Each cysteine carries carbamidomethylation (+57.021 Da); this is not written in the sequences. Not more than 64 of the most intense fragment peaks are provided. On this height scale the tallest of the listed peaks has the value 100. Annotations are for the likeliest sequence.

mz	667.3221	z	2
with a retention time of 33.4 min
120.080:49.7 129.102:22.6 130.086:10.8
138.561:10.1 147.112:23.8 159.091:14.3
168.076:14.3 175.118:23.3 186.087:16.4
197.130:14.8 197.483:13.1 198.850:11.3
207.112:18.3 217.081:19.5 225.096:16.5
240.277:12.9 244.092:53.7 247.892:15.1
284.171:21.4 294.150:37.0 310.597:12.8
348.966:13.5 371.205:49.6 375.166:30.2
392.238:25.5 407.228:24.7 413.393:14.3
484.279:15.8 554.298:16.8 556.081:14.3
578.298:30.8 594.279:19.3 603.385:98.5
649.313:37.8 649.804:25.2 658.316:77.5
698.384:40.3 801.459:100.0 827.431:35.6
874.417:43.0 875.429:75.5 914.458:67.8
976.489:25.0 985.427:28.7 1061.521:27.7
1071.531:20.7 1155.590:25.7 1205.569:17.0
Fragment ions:
147.112  y_1 +K
284.171  y_2 +H
371.205  y_3 +S
484.279  y_4 +I
698.384  y_6 +DV
827.431  y_7 +E
914.458  y_8 +S
1061.521  y_9 +F
1205.569  y_11 +GS
186.087  b_2 +QG
594.279  b_11^2+
129.102  y_1-H2O
130.086  y_1-NH3
168.076  b_2-H2O
658.316  p-H2O^2+
120.080  imm. F
Best match: QGSFSEDVISHK 99%
Error: -1.0 ppm
Matched intensity: 36%
From protein: Microtubule-actin cross-linking factor 1, isoforms 1/2/3/4/5 (MACF1, Q9UPN3)
Residues: 3925-3936
Taxon: Homo sapiens
Residues the ladder does not order: D7-V8

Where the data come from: Sample from Homo sapiens. The sample: material: retinal pigment epithelium, organelle-enriched fraction; clinical group: no AMD (Minnesota Grading System stage 1). The protease here was trypsin. Instrument = Orbitrap Fusion Lumos.